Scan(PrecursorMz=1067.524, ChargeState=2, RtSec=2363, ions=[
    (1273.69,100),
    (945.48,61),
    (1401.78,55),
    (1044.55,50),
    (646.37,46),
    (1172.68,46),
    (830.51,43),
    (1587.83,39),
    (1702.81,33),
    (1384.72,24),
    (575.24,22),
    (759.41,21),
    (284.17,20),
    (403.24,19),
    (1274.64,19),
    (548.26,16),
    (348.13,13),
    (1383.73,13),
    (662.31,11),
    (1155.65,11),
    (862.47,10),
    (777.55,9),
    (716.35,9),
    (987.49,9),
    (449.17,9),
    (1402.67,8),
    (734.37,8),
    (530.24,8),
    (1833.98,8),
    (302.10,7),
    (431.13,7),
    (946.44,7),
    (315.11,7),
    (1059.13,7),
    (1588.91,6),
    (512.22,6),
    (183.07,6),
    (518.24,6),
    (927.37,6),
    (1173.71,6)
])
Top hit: LMADN[Deamidated]PAFDVVAINDLTDAK, long shot; or LMADNPAFDVVAIN[Deamidated]DLTDAK, long shot; or LMGFPNDWKDQQQWRLA picked at isotope +1, long shot
Neutral mass: 2133.033 Da
Interpreted peaks (top candidate): y6 662.31 | y12 1273.69 | y18^2+ 945.48 | b4 431.13 | b15 1587.83 | y3-18 315.11 | y7-17 759.41 | a4 403.24 | a5 518.24 | y12 iso1 1274.64

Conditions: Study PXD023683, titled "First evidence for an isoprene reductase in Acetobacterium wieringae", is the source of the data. Experimental condition: organism: enrichment culture (Acetobacterium wieringae and Comamonas sp.); material: cells; medium: H2/bicarbonate minimal medium; treatment: no isoprene; time: 10 days. Enzymatic digestion was performed using trypsin. The mass spectrometer used was Orbitrap Fusion Lumos, with HCD as the fragmentation method. Fragment tolerance: 0.5 m/z.